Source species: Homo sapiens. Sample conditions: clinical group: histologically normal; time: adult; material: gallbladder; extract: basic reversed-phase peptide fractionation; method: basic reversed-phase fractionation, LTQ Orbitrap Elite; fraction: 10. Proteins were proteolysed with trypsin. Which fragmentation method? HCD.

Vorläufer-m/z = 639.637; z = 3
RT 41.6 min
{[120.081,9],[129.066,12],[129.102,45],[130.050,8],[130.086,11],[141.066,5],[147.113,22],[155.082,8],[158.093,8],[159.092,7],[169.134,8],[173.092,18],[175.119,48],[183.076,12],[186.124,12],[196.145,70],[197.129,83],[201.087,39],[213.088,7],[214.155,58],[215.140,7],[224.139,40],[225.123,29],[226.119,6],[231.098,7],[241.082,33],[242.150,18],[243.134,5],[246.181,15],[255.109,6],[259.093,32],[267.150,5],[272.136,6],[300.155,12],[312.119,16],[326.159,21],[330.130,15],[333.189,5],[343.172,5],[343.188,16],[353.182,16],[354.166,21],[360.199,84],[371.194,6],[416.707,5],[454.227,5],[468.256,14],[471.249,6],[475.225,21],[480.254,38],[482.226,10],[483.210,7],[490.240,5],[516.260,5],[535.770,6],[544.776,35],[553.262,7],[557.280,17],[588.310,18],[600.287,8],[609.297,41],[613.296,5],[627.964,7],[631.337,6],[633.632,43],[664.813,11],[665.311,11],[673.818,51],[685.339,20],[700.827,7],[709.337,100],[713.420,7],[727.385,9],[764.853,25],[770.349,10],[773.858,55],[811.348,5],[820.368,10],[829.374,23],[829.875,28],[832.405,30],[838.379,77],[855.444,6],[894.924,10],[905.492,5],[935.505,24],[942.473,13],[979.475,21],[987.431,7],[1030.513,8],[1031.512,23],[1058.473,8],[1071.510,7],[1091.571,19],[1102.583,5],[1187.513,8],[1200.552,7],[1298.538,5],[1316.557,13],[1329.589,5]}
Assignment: QLEEAEEESQRIN[Deamidated]ANR, 99%
Elemental formula: C76H125N25O33; Bonds covered: 12 of 15; From protein: Myosin-11 (MYH11, P35749); Observed mass: 1915.889 Da; Order taken from the database: S9-R11, A14-N15
Peak identities: 175.119 -> y1 | 360.199 -> y3 | 475.225 -> y4 | 588.310 -> y5 | 480.254 -> y8^2 | 544.776 -> y9^2 | 609.297 -> y10^2 | 673.818 -> y11^2 | 709.337 -> y12^2 | 773.858 -> y13^2 | 838.379 -> y14^2 | 894.924 -> y15^2 | 242.150 -> b2 | 371.194 -> b3 | 1329.589 -> b11 | 158.093 -> y1-17 | 272.136 -> y2-17 | 343.172 -> y3-17 | 727.385 -> y6-17 | 855.444 -> y7-17 | 942.473 -> y8-17 | 471.249 -> y8-18^2 | 1071.510 -> y9-17 | 535.770 -> y9-18^2 | 1200.552 -> y10-17 | 600.287 -> y10-18^2 | 664.813 -> y11-18^2 | 700.827 -> y12-17^2 | 764.853 -> y13-18^2 | 224.139 -> b2-18 | 225.123 -> b2-17 | 353.182 -> b3-18 | 354.166 -> b3-17 | 482.226 -> b4-18 | 483.210 -> b4-17 | 553.262 -> b5-18 | 811.348 -> b7-18 | 770.349 -> b13-18^2 | 214.155 -> a2 | 633.632 -> parent-18^3 | 173.092 -> EA-28 internal | 183.076 -> EA-18 internal | 201.087 -> EA internal | 215.140 -> LE-28 internal | 231.098 -> EE-28 internal | 241.082 -> EE-18 internal | 243.134 -> LE internal | 259.093 -> EE internal | 300.155 -> IN[Deamidated]A internal | 312.119 -> EEA-18 internal | 330.130 -> EEA internal | 665.311 -> y11-18^2 isotope